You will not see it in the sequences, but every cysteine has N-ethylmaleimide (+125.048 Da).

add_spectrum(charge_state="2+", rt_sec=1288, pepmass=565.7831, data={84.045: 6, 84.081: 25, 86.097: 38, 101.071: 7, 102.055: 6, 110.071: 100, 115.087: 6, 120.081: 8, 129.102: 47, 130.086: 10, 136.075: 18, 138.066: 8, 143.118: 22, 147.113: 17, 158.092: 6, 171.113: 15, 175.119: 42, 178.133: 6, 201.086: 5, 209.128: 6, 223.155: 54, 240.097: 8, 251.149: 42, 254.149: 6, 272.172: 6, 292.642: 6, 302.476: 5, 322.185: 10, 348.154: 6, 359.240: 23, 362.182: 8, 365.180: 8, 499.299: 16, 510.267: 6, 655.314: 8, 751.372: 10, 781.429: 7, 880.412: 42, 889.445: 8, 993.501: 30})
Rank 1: HLENYDAIR (prob. 0.99)
PTMs: none | Formula: C49H75N15O16 | Precursor mass error: +0.0 ppm | Cleavages seen: 5 of 8 | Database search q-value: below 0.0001 | Species: Rattus norvegicus
Assignments: y1 at 175.119, y3 at 359.240, y6 at 751.372, y7 at 880.412, y8 at 993.501, b2 at 251.149, y1-NH3 at 158.092, b3-H2O at 362.182, a2 at 223.155, imm E-H2O at 84.045, imm L/I at 86.097, imm E at 102.055, imm H at 110.071, imm Y at 136.075

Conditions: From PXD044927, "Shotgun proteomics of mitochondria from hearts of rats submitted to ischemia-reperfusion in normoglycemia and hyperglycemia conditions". Sample: Rattus norvegicus. Recorded for this sample: material: cardiac mitochondria; treatment: ex vivo ischemia-reperfusion; medium: hyperglycemic Krebs-Henseleit buffer. The digestion used trypsin. The data come from Q Exactive HF.